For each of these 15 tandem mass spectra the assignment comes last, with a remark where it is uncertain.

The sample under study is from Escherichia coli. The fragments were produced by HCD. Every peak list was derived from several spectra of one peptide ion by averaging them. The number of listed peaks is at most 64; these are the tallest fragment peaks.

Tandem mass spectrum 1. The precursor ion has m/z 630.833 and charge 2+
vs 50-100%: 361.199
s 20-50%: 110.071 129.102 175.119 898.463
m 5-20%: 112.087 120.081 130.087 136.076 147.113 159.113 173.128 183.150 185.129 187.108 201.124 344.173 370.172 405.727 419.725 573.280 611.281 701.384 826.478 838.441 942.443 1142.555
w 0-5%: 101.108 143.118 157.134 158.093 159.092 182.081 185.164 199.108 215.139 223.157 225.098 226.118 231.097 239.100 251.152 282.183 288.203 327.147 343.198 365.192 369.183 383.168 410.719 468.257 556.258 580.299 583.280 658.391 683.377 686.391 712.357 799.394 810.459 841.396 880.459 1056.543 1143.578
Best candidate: KVDIGTSHIAGY
Conf.: highly likely, 90%
Competing matches: -
Bonds covered: 5 of 11
From protein: Erythronate-4-phosphate dehydrogenase (pdxB, P05459)
Order taken from the database: K1-D3, I4-S7, I9-A10
Peaks accounted for:
ion	m/z
a1	101.108
immonium H	110.071
immonium Y	136.076
y1	182.081
y2	239.100
b3	343.198
b8-H2O(2+)	410.719
b8(2+)	419.725
b7-H2O	683.377
b7	701.384
b8	838.441

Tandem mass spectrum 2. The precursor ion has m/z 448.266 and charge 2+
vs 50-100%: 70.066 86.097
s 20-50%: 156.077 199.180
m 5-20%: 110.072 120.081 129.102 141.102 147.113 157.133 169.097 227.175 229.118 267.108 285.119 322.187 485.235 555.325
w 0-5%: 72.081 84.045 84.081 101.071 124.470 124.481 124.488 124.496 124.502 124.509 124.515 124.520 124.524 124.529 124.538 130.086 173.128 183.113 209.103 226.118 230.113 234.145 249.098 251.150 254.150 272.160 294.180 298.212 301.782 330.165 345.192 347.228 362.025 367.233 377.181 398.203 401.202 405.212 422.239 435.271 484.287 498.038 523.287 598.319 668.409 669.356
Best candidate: LLAISLEH
Conf.: almost certain, 99%
Competing matches: -
Bonds covered: 6 of 7
From protein: Iron-sulfur cluster assembly protein SufB (sufB, P77522)
Order taken from the database: none
Peaks accounted for:
ion	m/z
immonium E-H2O	84.045
immonium L/I	86.097
immonium H	110.072
y1	156.077
a2	199.180
b2	227.175
int. AIS-H2O	254.150
y2-H2O	267.108
int. AIS	272.160
y2	285.119
b3	298.212
int. SLE	330.165
y3	398.203
y4	485.235
y5	598.319
y6	669.356

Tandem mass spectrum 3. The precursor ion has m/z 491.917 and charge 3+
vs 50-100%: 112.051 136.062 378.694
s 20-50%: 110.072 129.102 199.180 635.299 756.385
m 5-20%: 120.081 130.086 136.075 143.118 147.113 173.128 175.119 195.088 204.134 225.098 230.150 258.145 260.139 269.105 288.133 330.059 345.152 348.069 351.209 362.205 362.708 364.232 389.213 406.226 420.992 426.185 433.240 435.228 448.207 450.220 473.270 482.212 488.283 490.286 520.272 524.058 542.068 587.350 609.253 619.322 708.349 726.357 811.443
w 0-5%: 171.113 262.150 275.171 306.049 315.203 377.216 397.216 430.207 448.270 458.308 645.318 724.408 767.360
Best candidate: KHMLESIDSASQK
Conf.: almost certain, 99%
Competing matches: -
Bonds covered: 7 of 12
From protein: Transcriptional regulatory protein DpiA (dpiA, P0AEF4)
Order taken from the database: K1-S6
Peaks accounted for:
ion	m/z
immonium H	110.072
y1-H2O	129.102
y1-NH3	130.086
y1	147.113
y2-NH3	258.145
y2	275.171
y3	362.205
y4	433.240
y5	520.272
y6	635.299
b6-H2O	708.349
b6	726.357

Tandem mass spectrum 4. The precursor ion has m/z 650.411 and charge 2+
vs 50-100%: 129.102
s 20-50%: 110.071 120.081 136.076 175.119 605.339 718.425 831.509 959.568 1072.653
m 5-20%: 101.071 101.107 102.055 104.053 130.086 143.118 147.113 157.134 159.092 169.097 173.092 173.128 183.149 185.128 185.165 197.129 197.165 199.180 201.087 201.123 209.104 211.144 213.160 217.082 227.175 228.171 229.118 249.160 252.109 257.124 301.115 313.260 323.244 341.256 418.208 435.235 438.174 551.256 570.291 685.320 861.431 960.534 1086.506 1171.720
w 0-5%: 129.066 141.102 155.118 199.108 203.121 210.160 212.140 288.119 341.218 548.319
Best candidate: KVLQLLGLPYR
Conf.: almost certain, 99%
Competing matches: -
Bonds covered: 9 of 10
From protein: Serine--tRNA ligase (serS, P0A8L1)
Order taken from the database: P9-Y10
Peaks accounted for:
ion	m/z
immonium Q	101.071
a1	101.107
immonium Y	136.076
y1	175.119
b2-H2O	210.160
b2-NH3	211.144
b2	228.171
a3	313.260
b3-H2O	323.244
int. VLQ	341.218
b3	341.256
y3-NH3	418.208
y3	435.235
y4	548.319
y5	605.339
y6	718.425
y7	831.509
y8	959.568
y9	1072.653
y10	1171.720

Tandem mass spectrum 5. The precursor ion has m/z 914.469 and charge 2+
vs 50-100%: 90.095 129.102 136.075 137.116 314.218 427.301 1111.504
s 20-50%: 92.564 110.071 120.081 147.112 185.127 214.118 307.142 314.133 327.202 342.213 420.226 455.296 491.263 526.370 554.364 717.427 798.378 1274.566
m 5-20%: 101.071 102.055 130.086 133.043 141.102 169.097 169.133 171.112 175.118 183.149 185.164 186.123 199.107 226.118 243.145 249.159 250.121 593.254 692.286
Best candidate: KGGVIVYPTDSGYALGCK
Conf.: almost certain, 99%
Competing matches: -
Bonds covered: 12 of 17
From protein: Uncharacterized protein YciO (yciO, P0AFR4)
Order taken from the database: K1-G2, P8-D10, S11-Y13
Peaks accounted for:
ion	m/z
y1-H2O	129.102
y1-NH3	130.086
immonium Y	136.075
y1	147.112
b2-NH3	169.097
int. LG	171.112
int. AL	185.127
b2	186.123
int. PT	199.107
int. GGV	214.118
b3-NH3	226.118
b3	243.145
y2	250.121
y3	307.142
int. PTD	314.133
a4	314.218
int. GGVI	327.202
b4	342.213
y4	420.226
a5	427.301
b5	455.296
y5	491.263
a6	526.370
b6	554.364
b7	717.427
y8	798.378
y11	1111.504
y12	1274.566

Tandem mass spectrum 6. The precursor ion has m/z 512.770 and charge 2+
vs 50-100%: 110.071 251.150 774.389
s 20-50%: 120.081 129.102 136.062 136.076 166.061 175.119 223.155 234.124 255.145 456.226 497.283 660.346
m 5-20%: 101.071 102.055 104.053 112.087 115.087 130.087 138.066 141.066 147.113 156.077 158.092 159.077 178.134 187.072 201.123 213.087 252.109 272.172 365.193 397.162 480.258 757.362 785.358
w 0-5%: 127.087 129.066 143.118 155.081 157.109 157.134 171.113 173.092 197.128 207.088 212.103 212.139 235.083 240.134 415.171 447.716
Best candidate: LHNYPQPR
Conf.: almost certain, 99%
Competing matches: -
Bonds covered: 6 of 7
From protein: Acyl-coenzyme A dehydrogenase (fadE, Q47146)
Order taken from the database: P5-Q6
Peaks accounted for:
ion	m/z
immonium Q	101.071
immonium H	110.071
immonium R-NH3	112.087
immonium Y	136.076
y1-H2O	157.109
y1-NH3	158.092
y1	175.119
a2	223.155
b2	251.150
int. HN	252.109
y2-NH3	255.145
y2	272.172
b3	365.193
int. HNY	415.171
y7-NH3(2+)	447.716
y7(2+)	456.226
y4-NH3	480.258
y4	497.283
y5	660.346
y6-NH3	757.362
y6	774.389

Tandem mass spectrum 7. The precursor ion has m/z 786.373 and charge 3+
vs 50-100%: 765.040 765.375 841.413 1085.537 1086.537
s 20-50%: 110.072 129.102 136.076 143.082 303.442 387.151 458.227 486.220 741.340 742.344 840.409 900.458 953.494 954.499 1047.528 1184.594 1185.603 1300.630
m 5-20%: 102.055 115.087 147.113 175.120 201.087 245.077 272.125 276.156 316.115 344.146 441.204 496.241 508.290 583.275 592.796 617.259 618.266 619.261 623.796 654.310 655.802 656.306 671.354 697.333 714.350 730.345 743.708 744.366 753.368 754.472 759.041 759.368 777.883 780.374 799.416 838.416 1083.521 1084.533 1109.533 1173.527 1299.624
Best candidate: KSTM[+15.9949]M[+15.9949]AGLSYAHFTQYGYLR
Conf.: highly likely, 90%
Competing matches: -
Bonds covered: 9 of 19
From protein: MltA-interacting protein (mipA, P0A908)
Order taken from the database: K1-A6, G7-L8, S9-A11, G17-L19
Peaks accounted for:
ion	m/z
immonium H	110.072
immonium Y	136.076
y1	175.120
y4	508.290
y9(2+)	592.796
b12(2+)	655.802
b12(2+)+i	656.306
y5	671.354
y12-H2O(2+)	744.366
y12(2+)	753.368
precursor-CH4SO(3+)	765.040
precursor-CH4SO(3+)+i	765.375
precursor-H2O(3+)	780.374
y6	799.416
y14(2+)	838.416
y7	900.458
y8	1047.528
b11-CH4SO	1109.533
b11	1173.527
y9	1184.594
y9+i	1185.603

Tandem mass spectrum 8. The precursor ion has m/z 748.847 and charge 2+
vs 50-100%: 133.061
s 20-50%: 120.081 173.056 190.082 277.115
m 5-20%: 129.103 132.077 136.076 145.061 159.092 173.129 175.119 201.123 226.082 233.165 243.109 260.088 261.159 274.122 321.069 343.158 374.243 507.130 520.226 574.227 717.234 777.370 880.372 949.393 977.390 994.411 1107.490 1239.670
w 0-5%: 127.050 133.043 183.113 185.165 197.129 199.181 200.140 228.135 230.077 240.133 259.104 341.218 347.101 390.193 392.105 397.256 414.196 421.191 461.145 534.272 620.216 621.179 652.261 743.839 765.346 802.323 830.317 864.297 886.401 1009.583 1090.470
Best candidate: LFLC[+57.0215]C[+57.0215]ADNLISGN
Conf.: almost certain, 99%
Competing matches: -
Bonds covered: 10 of 12
From protein: Peptidase B (pepB, P37095)
Order taken from the database: L1-F2, C5-A6
Peaks accounted for:
ion	m/z
immonium F	120.081
int. SG-H2O	127.050
immonium C(cam)	133.043
y1	133.061
int. SG	145.061
y2-NH3	173.056
int. IS-CO	173.129
int. IS-H2O	183.113
y2	190.082
int. NL-CO	200.140
int. IS	201.123
int. NL	228.135
int. DN	230.077
a2	233.165
y3-H2O	259.104
y3-NH3	260.088
b2	261.159
int. LC[+57.0215]	274.122
y3	277.115
int. C[+57.0215]C[+57.0215]	321.069
int. NLI	341.218
int. DNL	343.158
int. C[+57.0215]AD	347.101
b3	374.243
y4	390.193
int. C[+57.0215]C[+57.0215]A	392.105
int. ADNL	414.196
int. FLC[+57.0215]	421.191
int. C[+57.0215]ADN	461.145
int. C[+57.0215]C[+57.0215]AD	507.130
b4	534.272
b6	765.346
b7	880.372
b8-NH3	977.390
b8	994.411
b9-NH3	1090.470
b9	1107.490

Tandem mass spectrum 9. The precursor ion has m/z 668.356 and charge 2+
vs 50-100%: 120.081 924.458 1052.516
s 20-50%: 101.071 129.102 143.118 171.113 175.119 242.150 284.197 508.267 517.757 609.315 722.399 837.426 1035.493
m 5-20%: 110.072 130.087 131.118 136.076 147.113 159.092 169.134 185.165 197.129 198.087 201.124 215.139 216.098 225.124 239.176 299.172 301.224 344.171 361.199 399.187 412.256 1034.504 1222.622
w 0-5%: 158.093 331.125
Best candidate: LGIQSDITFWR
Conf.: almost certain, 99%
Competing matches: -
Bonds covered: 10 of 10
From protein: Cyclic di-GMP phosphodiesterase PdeL (pdeL, P21514)
Order taken from the database: none
Peaks accounted for:
ion	m/z
immonium Q	101.071
immonium F	120.081
a2	143.118
y1-NH3	158.093
immonium W	159.092
b2	171.113
y1	175.119
int. IT-H2O	197.129
int. QS-H2O	198.087
int. IT	215.139
int. QS	216.098
int. IQ	242.150
b3	284.197
int. GIQ	299.172
int. QSD	331.125
y2-NH3	344.171
y2	361.199
b4	412.256
y3	508.267
y8-H2O(2+)	517.757
y4	609.315
y5	722.399
y6	837.426
y7	924.458
y8-H2O	1034.504
y8-NH3	1035.493
y8	1052.516
y10	1222.622

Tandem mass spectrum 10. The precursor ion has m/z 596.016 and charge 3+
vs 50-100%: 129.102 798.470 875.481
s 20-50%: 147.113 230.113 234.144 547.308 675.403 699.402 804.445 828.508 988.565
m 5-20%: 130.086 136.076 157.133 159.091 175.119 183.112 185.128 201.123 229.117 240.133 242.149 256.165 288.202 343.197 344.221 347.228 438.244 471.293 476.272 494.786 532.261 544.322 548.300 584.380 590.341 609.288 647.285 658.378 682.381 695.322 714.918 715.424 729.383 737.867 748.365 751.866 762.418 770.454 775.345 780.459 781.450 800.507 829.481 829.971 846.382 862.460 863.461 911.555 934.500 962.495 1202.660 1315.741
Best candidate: KTQLIDVIAEKAELSK
Conf.: almost certain, 99%
Competing matches: -
Bonds covered: 13 of 15
From protein: DNA-binding protein HU-alpha (hupA, P0ACF0)
Order taken from the database: K1-Q3
Peaks accounted for:
ion	m/z
y1-H2O	129.102
y1-NH3	130.086
y1	147.113
int. IA-CO	157.133
int. LS-H2O	183.112
int. IA	185.128
int. LS	201.123
int. ID	229.117
int. TQ	230.113
y2	234.144
int. QL	242.149
int. TQL	343.197
y3	347.228
y8(2+)	438.244
b4	471.293
y4	476.272
y9(2+)	494.786
y10(2+)	544.322
y5	547.308
b5	584.380
precursor-NH3(3+)	590.341
y12(2+)	658.378
y6	675.403
b6-NH3	682.381
b6	699.402
y13(2+)	714.918
b7-H2O	780.459
b7-NH3	781.450
b7	798.470
y7	804.445
y8	875.481
b8	911.555
y9	988.565
y11	1202.660
y12	1315.741

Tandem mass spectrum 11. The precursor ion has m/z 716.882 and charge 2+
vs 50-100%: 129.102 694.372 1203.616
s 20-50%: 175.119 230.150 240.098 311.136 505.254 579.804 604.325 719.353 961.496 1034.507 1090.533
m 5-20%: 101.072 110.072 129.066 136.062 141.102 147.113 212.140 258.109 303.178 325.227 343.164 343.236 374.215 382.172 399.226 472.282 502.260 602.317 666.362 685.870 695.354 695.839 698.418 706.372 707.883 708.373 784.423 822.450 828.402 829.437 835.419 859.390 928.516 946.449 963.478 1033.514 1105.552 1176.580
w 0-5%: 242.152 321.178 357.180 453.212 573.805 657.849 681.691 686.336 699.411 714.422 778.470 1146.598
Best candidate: KTIEQKIEQC[+57.0215]R
Conf.: highly likely, 90%
Competing matches: -
Bonds covered: 4 of 10
Order taken from the database: K1-T2, Q5-C10
Peaks accounted for:
ion	m/z
immonium Q	101.072
y1	175.119
b2-H2O	212.140
b2	230.150
b3-H2O	325.227
b3	343.236
b4	472.282
y9(2+)	602.317
precursor-H2O(2+)	707.883
precursor-NH3(2+)	708.373
y7	961.496
y8	1090.533
y9	1203.616

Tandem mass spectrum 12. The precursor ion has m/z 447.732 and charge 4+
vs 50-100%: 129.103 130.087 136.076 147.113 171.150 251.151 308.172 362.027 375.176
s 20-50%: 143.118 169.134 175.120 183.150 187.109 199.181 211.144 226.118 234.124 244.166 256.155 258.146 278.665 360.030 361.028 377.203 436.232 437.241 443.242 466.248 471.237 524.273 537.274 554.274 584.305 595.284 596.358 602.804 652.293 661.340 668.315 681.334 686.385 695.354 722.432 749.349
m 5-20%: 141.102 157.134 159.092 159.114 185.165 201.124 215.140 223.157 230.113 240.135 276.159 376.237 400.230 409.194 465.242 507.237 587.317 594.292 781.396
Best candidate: LHGYLPSRQPN[+0.9840]FTEK
Conf.: almost certain, 99%
Competing matches: -
Bonds covered: 9 of 14
From protein: Pyruvate dehydrogenase E1 component (aceE, P0AFG8)
Order taken from the database: L1-H2, S7-N11
Peaks accounted for:
ion	m/z
y1-H2O	129.103
y1-NH3	130.087
immonium Y	136.076
y1	147.113
a2	223.157
b2	251.151
y2-H2O	258.146
y2	276.159
b3	308.172
y3	377.203
a4	443.242
b4	471.237
y4	524.273
y9(2+)	554.274
y10-NH3(2+)	594.292
y10(2+)	602.804
int. PSRQPN[+0.9840]	681.334

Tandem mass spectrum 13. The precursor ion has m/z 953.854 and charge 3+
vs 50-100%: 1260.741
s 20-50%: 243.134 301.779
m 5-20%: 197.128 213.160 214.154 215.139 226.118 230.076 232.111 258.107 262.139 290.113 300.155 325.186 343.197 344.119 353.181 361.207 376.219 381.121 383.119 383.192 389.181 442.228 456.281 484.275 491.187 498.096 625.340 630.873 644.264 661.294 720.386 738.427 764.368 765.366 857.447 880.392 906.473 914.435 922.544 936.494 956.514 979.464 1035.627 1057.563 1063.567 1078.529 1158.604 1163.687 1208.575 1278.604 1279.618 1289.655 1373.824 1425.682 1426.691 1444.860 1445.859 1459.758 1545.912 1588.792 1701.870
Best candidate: LEQIEATETEGITALPGAIALLNHLNK
Conf.: highly likely, 90%
Competing matches: -
Bonds covered: 12 of 26
Order taken from the database: L1-E2, Q3-I4, E5-E8, T9-I12, G17-A18, A20-L21, N23-K27
Peaks accounted for:
ion	m/z
a2	215.139
int. PGA	226.118
b2	243.134
int. EGI	300.155
a3	343.197
b3-H2O	353.181
int. QIEA	442.228
a4	456.281
b4	484.275
y5	625.340
y12(2+)	630.873
y6	738.427
b8	914.435
y8	922.544
y9	1035.627
y11	1163.687
y12	1260.741
y13	1373.824
y14	1444.860
y14+i	1445.859
y15	1545.912

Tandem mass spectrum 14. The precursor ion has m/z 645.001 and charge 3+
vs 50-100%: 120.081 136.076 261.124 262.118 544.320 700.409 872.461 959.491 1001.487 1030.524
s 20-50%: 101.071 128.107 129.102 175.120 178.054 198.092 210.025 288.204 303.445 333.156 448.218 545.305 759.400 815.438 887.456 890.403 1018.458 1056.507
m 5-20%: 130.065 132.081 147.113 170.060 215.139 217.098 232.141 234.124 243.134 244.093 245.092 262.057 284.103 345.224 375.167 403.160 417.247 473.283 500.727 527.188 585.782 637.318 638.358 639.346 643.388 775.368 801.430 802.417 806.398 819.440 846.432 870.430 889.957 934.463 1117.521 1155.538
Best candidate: LAVNSRFN[+0.9840]ASGDGVAQLGR
Conf.: about even, 60%
Competing matches: LAVN[+0.9840]SRFNASGDGVAQLGR - less likely, 35%
Peaks accounted for, taking the likeliest candidate:
ion	m/z
immonium Q	101.071
immonium F	120.081
y1	175.120
y2	232.141
y3	345.224
y4	473.283
y5	544.320
y6	643.388
y7	700.409
y8	815.438
y9	872.461
y10	959.491
y11	1030.524

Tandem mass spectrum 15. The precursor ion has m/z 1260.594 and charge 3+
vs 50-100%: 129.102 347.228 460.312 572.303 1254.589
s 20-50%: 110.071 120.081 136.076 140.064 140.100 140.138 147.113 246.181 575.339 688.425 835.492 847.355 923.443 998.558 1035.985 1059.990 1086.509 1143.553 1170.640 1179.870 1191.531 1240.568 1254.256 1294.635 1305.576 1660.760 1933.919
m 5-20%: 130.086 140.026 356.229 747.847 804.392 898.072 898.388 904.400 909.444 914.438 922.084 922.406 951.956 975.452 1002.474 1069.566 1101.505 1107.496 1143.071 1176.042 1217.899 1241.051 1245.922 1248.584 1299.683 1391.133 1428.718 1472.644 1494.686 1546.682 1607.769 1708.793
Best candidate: KIN[+0.9840]TDC[+57.0215]DKTDGFVITHGTDTMEETAYFLDLTVK
Conf.: almost certain, 99%
Competing matches: -
Bonds covered: 16 of 32
From protein: L-asparaginase 2 (ansB, P00805)
Order taken from the database: I2-D10, G11-I14, G17-M21, T24-A25
Peaks accounted for:
ion	m/z
immonium H	110.071
immonium F	120.081
y1-H2O	129.102
y1-NH3	130.086
immonium Y	136.076
y1	147.113
y2	246.181
y3	347.228
y4	460.312
y5	575.339
y6	688.425
y7	835.492
y8	998.558
y18(2+)	1035.985
y19(2+)	1086.509
y10	1170.640
y32(3+)	1217.899
b22(2+)	1241.051
precursor-H2O(3+)	1254.589
y23(2+)	1294.635
y11	1299.683
b23(2+)	1305.576
y12	1428.718
b27(2+)	1546.682
y17	1933.919